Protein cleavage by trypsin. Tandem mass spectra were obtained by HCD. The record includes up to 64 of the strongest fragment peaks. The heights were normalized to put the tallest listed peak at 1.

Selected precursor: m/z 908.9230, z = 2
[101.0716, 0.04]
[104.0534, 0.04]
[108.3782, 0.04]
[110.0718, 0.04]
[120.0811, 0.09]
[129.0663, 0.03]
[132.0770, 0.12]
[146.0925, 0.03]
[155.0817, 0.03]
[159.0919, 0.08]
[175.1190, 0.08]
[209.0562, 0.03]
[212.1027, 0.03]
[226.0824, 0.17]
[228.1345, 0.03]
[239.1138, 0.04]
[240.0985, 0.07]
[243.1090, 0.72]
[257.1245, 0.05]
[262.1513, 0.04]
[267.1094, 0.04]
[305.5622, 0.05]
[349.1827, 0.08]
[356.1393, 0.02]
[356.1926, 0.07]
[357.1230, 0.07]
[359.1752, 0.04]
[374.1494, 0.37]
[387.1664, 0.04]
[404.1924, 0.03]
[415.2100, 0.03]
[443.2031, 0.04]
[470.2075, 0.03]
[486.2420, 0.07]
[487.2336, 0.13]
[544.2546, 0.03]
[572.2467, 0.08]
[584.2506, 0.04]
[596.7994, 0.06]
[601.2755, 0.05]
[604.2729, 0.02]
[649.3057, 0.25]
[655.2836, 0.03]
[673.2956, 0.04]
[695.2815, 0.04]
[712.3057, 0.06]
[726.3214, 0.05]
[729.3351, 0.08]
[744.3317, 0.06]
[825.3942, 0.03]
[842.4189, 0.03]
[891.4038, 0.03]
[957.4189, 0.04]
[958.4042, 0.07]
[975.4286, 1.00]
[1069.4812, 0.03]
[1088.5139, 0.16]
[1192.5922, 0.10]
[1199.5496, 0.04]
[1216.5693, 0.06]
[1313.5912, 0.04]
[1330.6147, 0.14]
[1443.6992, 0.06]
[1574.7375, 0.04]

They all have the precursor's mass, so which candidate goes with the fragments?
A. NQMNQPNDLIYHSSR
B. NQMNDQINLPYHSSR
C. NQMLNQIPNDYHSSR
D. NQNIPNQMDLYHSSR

Option C. Matched ions (b and y): 9 for A, 10 for B, 17 for C and 7 for D.

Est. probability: 99%
Ions assigned: 101.0716 -> immonium Q, 104.0534 -> immonium M, 110.0718 -> immonium H, 175.1190 -> y1, 212.1027 -> internal PN, 226.0824 -> b2-17, 228.1345 -> internal LN, 243.1090 -> b2, 262.1513 -> y2, 349.1827 -> y3, 356.1393 -> b3-18, 356.1926 -> internal LNQ, 357.1230 -> b3-17, 359.1752 -> internal MLN, 374.1494 -> b3, 470.2075 -> b4-17, 486.2420 -> y4, 487.2336 -> b4, 584.2506 -> b5-17, 601.2755 -> b5, 649.3057 -> y5, 712.3057 -> b6-17, 726.3214 -> b12-17^2+, 729.3351 -> b6, 825.3942 -> b7-17, 842.4189 -> b7, 957.4189 -> y8-18, 958.4042 -> y8-17, 975.4286 -> y8, 1088.5139 -> y9, 1199.5496 -> y10-17, 1216.5693 -> y10, 1313.5912 -> b11-18, 1330.6147 -> y11, 1443.6992 -> y12, 1574.7375 -> y13